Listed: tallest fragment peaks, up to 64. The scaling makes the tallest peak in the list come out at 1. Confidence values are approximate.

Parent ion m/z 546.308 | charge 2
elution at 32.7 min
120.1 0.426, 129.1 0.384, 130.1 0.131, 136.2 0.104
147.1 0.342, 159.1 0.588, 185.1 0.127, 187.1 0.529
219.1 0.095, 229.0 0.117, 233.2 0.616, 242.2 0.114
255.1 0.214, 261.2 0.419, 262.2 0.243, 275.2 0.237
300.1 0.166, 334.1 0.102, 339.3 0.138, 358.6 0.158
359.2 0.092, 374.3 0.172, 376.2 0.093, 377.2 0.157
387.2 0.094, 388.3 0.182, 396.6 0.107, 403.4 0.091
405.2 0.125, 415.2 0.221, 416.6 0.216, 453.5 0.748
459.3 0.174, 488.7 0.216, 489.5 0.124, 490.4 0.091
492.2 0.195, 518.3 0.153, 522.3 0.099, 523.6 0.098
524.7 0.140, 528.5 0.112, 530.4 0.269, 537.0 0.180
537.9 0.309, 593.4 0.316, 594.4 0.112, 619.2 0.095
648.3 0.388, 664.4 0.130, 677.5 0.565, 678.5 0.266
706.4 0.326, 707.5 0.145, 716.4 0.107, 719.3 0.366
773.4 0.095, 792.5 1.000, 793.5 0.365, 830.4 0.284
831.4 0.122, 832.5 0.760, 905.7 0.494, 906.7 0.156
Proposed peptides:
  DALDFAALKK	firm, 99%
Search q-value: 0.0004 | Residues whose order the peaks leave open: D1-A2
Fragment assignments:
y1+	147.1
y2+	275.2
y3+	388.3
y4+	459.3
y5+	530.4
y6+	677.5
y6++	339.3
y7+	792.5
y8+	905.7
y8++	453.5
b2+	187.1
b3+	300.1
b4+	415.2
y1-H2O+	129.1
a2+	159.1
a4+	387.2
imm F	120.1
y6+ 13C	678.5
y7+ 13C	793.5
y8+ 13C	906.7

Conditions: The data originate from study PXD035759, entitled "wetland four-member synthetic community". The sample: organism: Ruminiclostridium cellulolyticum + Desulfovibrio vulgaris + Methanospirillum hungatei + Methanosaeta concilii; strain: H10 + Hildenborough + JF-1 + GP6; material: cells (quad-culture cell pellet); medium: modified VM medium with 10 g/L cellulose. Proteolytic enzyme: trypsin. Setup: LTQ Orbitrap Elite, HCD. Fragment tolerance: 0.5 m/z.